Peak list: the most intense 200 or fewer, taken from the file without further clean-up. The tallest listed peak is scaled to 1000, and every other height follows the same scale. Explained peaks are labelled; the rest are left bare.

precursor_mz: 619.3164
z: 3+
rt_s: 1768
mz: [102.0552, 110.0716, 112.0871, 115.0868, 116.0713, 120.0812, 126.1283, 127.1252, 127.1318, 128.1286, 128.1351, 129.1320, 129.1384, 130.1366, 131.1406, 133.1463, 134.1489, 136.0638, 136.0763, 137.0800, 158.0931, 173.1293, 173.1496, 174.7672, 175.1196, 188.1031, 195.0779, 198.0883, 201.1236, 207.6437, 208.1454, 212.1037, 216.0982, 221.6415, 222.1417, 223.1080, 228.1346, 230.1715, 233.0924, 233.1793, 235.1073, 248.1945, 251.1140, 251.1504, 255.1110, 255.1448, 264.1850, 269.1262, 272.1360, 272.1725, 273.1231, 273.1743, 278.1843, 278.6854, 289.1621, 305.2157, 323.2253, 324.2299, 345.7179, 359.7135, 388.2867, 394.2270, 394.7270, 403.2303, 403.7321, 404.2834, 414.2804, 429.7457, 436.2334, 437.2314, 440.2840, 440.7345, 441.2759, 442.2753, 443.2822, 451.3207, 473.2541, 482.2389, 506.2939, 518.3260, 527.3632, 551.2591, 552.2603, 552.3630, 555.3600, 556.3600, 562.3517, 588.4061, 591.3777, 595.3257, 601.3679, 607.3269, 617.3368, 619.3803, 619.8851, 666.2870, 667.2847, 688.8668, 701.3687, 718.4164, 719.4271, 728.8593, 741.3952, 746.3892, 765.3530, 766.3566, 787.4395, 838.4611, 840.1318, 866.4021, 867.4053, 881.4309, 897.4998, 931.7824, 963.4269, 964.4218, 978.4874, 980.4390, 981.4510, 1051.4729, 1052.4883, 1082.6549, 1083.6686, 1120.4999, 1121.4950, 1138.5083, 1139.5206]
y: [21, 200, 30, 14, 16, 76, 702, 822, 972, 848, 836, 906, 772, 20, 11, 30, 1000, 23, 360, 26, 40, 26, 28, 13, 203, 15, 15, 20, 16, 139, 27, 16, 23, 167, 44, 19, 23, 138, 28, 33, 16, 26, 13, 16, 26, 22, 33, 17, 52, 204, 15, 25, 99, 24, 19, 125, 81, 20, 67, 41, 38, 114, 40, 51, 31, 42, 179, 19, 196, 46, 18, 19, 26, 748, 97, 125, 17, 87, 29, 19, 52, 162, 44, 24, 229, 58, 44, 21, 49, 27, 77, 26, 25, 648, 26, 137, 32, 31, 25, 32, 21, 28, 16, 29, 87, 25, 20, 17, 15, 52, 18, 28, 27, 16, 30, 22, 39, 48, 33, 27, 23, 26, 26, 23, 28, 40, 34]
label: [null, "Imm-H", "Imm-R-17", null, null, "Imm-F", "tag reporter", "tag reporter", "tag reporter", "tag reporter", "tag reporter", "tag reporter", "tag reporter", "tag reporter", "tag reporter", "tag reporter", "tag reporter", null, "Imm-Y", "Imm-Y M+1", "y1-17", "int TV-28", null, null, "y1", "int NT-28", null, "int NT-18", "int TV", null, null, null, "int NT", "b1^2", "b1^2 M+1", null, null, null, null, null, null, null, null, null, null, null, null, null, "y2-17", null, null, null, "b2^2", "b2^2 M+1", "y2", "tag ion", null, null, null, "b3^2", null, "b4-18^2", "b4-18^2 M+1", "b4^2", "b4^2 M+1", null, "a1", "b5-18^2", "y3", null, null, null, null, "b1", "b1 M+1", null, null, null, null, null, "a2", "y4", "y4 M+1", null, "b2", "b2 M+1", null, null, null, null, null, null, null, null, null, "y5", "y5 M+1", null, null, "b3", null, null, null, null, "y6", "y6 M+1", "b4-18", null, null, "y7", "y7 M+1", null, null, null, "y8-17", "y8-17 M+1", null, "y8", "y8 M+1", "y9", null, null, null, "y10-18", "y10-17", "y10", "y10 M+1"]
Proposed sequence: (+304.21)-HLYSANTVDDFNR
Probability correct: 99%
Mods: a TMTpro tag on the N-terminus; Calculated monoisotopic mass: 1854.9185 Da; Error: +4.8 ppm; Species: Mus musculus; Measured neutral mass: 1854.927 Da; Order not fixed by the main ion series: none

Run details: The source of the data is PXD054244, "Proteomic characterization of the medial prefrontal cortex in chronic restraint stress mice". Sample species: Mus musculus. Enzymatic digestion was performed using trypsin. The data come from Orbitrap Fusion Lumos.